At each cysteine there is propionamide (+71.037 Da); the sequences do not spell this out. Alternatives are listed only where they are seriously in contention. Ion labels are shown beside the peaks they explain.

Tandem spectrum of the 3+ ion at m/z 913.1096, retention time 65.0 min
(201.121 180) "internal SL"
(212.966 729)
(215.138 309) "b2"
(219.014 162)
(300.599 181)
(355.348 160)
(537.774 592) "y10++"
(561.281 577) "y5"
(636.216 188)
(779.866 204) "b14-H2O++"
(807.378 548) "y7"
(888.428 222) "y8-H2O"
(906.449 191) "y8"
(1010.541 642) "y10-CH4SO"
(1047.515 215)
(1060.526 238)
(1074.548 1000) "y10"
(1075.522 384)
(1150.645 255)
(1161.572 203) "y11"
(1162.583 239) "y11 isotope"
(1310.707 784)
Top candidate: TITSQWKEEDASLSSPAVVM[+15.9949]PTMGR (good, 90%)
Calculated mass: 2736.3099 Da
Error: -1.1 ppm
Bond coverage: 6 of 24
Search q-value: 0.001
From protein: Methylmalonate-semialdehyde/malonate-semialdehyde dehydrogenase [acylating], mitochondrial (ALDH6A1, Q07536)
Position in protein: 513-537
Species: Bos taurus

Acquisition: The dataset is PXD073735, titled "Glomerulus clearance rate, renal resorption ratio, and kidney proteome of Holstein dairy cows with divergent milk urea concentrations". The material is from Bos taurus. Conditions of this sample: strain: German Holstein; material: kidney cortex and medulla; medium: total mixed ration, 15% crude protein. Protease: trypsin. Instrument: Q Exactive HF.